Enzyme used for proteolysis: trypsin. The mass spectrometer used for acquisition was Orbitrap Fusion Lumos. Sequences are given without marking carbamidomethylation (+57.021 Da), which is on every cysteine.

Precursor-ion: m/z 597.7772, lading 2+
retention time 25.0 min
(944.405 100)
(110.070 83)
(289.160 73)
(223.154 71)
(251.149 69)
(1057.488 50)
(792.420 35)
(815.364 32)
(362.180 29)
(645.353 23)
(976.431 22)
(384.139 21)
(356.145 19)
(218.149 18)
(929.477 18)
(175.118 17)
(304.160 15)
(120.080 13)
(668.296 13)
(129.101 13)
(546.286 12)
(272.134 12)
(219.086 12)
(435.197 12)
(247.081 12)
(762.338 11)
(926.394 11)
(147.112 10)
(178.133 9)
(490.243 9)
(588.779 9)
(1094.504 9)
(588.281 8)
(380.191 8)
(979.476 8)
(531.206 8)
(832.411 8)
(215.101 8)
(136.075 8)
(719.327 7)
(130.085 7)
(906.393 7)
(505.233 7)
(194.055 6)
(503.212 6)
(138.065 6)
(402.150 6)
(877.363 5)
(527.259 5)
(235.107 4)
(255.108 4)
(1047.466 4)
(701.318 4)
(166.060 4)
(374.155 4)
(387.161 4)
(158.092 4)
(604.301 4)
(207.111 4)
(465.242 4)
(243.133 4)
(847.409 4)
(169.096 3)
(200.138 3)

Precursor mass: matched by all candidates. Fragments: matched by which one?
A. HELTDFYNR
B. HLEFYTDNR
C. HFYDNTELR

Selected: B, HLEFYTDNR.

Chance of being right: 99%
Labelled peaks: 110.07 -> Imm-H; 120.08 -> Imm-F; 136.08 -> Imm-Y; 158.09 -> y1-NH3; 175.12 -> y1; 223.15 -> a2; 243.13 -> int. LE; 251.15 -> b2; 272.13 -> y2-NH3; 289.16 -> y2; 362.18 -> b3-H2O; 380.19 -> b3; 387.16 -> y3-NH3; 505.23 -> y4; 527.26 -> b4; 668.30 -> y5; 815.36 -> y6; 906.39 -> b7; 926.39 -> y7-H2O; 944.41 -> y7; 1057.49 -> y8